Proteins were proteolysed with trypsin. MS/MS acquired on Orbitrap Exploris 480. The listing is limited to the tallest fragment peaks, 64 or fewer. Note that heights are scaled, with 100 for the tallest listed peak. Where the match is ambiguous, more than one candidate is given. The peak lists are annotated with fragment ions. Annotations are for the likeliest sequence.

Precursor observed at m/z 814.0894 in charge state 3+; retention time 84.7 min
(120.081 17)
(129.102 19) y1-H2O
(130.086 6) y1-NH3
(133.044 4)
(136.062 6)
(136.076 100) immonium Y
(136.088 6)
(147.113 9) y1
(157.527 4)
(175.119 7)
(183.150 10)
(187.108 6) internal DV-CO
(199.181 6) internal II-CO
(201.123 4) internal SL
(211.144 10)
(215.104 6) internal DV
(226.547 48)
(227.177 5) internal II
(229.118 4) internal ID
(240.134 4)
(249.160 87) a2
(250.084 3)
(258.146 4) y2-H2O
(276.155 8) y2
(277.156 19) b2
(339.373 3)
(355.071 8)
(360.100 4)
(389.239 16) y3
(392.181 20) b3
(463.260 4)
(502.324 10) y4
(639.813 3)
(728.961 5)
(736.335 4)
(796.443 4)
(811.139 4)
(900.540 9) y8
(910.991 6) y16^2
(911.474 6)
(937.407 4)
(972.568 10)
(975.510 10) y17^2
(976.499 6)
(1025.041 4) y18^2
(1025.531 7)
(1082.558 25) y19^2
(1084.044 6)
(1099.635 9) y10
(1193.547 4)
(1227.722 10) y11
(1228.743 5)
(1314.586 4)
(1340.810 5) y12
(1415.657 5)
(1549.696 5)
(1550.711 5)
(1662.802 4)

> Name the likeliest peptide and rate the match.
YIDVEDDYSLKQAEGVIILEK
Estimated confidence: 99%